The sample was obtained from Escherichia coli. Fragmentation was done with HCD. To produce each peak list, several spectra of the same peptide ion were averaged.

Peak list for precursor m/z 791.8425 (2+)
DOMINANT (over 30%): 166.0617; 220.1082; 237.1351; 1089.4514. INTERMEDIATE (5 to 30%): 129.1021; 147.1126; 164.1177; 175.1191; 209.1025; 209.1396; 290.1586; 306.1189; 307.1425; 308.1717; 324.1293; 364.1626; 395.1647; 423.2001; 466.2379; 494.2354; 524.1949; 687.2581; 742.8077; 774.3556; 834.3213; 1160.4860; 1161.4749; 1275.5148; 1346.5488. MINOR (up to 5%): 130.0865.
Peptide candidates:
1) VHADAPGTFYC(cam)GC(cam)K, probability 99%
PTMs: carbamidomethylation on C11 and carbamidomethylation on C13 | Chemical formula: C68H99N19O21S2 | Backbone bonds with an ion: 10 of 13 | Protein: Endonuclease-1 (endA, P25736) | Protein positions: 38-51 | Organism: Escherichia coli
Explained peaks: 129.10 is y1-H2O, 130.09 is y1-NH3, 147.11 is y1, 209.10 is HA internal, 209.14 is a2, 237.14 is b2, 290.16 is b3-H2O, 307.14 is y2, 308.17 is b3, 324.13 is HAD internal, 364.16 is y3, 395.16 is HADA internal, 423.20 is b4, 466.24 is a5, 494.24 is b5, 524.19 is y4, 687.26 is y5, 834.32 is y6, 1089.45 is y9, 1160.49 is y10, 1161.47 is y10 13C, 1275.51 is y11, 1346.55 is y12